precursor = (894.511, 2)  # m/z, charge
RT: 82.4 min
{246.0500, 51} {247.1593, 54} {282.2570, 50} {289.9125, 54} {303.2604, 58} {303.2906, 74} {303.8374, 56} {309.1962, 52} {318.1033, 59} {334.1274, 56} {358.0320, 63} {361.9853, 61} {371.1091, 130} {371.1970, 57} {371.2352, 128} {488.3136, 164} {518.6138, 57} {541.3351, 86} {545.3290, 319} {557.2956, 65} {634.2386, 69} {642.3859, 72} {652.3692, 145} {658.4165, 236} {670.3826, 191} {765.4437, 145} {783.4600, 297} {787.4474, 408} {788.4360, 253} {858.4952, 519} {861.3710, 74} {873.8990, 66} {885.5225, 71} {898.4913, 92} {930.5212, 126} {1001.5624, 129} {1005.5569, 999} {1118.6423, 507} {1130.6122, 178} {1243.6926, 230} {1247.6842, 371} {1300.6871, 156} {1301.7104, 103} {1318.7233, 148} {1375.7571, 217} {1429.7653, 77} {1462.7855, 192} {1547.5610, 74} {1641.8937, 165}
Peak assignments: 488.3136 -> y4, 541.3351 -> b6, 545.3290 -> y5, 642.3859 -> a7, 652.3692 -> b7-H2O, 658.4165 -> y6, 670.3826 -> b7, 765.4437 -> b8-H2O, 783.4600 -> b8, 787.4474 -> y7, 788.4360 -> y15²⁺, 858.4952 -> y8, 885.5225 -> precursor-H2O²⁺, 930.5212 -> b9, 1001.5624 -> b10, 1005.5569 -> y9, 1118.6423 -> y10, 1130.6122 -> b11, 1243.6926 -> b12, 1247.6842 -> y11, 1301.7104 -> y12-NH3, 1318.7233 -> y12, 1375.7571 -> y13, 1429.7653 -> b14, 1462.7855 -> y14, 1641.8937 -> b16
Proposed peptide: VLLSGAEIFAELGEVIK 0.99
Modified residues: none
Molecular formula: C83H138N18O25
Calculated mass: 1787.0081 Da
Backbone bonds with an ion: 14 of 16
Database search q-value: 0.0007
Protein: Ketimine reductase mu-crystallin (CRYM, Q14894)
Taxon: Homo sapiens
Precursor neutral mass: 1787.007 Da
Cleavage: one end was not made by the enzyme
Order not fixed by the main ion series: V1-L2, V15-I16

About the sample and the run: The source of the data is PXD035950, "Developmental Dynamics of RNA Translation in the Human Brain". Sample source (organism): Homo sapiens. Conditions of this sample: material: cerebral cortex; time: adult. Peptides were produced with trypsin as the protease. The measurements used LTQ Orbitrap Velos as the mass spectrometer and CID for fragmentation.